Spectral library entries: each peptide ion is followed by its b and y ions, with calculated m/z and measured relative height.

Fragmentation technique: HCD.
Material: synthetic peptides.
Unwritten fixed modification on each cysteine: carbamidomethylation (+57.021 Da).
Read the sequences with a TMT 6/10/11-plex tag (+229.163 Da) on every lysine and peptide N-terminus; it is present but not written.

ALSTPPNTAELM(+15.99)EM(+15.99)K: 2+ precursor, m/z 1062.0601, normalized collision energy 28
mz=301.207 int=0.160 b1
mz=376.276 int=0.090 y1
mz=414.291 int=0.230 b2
mz=501.323 int=0.270 b3
mz=523.311 int=0.070 y2
mz=602.371 int=1.000 b4
mz=652.354 int=0.040 y3
mz=761.378 int=0.320 y11++
mz=799.389 int=0.020 y4
mz=811.902 int=0.020 y12++
mz=910.520 int=0.040 b7
mz=912.473 int=0.050 y5
mz=1011.567 int=0.040 b8
mz=1041.516 int=0.030 y6
mz=1082.604 int=0.020 b9
mz=1112.553 int=0.020 y7
mz=1211.647 int=0.030 b10
mz=1213.601 int=0.010 y8
mz=1324.731 int=0.010 b11
mz=1424.696 int=0.020 y10
mz=1521.749 int=0.120 y11
mz=1622.797 int=0.010 y12
mz=1709.829 int=0.010 y13

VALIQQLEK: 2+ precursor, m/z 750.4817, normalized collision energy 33
mz=329.239 int=0.980 b1
mz=376.276 int=0.770 y1
mz=400.276 int=0.860 b2
mz=505.318 int=0.400 y2
mz=513.360 int=1.000 b3
mz=618.402 int=0.320 y3
mz=626.444 int=0.570 b4
mz=746.461 int=0.320 y4
mz=754.502 int=0.290 b5
mz=874.520 int=0.390 y5
mz=882.561 int=0.170 b6
mz=987.604 int=0.240 y6
mz=995.645 int=0.090 b7
mz=1100.688 int=0.130 y7
mz=1124.688 int=0.100 b8
mz=1171.725 int=0.230 y8

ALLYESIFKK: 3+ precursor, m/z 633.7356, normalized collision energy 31
mz=301.207 int=0.610 b1
mz=367.270 int=0.120 y2++
mz=376.276 int=0.400 y1
mz=414.291 int=0.510 b2
mz=440.805 int=0.490 y3++
mz=497.347 int=0.250 y4++
mz=527.375 int=0.590 b3
mz=540.863 int=1.000 y5++
mz=605.384 int=0.390 y6++
mz=686.916 int=0.970 y7++
mz=690.439 int=0.330 b4
mz=733.534 int=0.160 y2
mz=743.458 int=0.900 y8++
mz=762.466 int=0.500 b9++
mz=800.000 int=0.860 y9++
mz=819.481 int=0.540 b5
mz=880.602 int=0.340 y3
mz=906.513 int=0.370 b6
mz=1019.597 int=0.200 b7
mz=1080.718 int=0.090 y5
mz=1166.666 int=0.090 b8
mz=1372.824 int=0.070 y7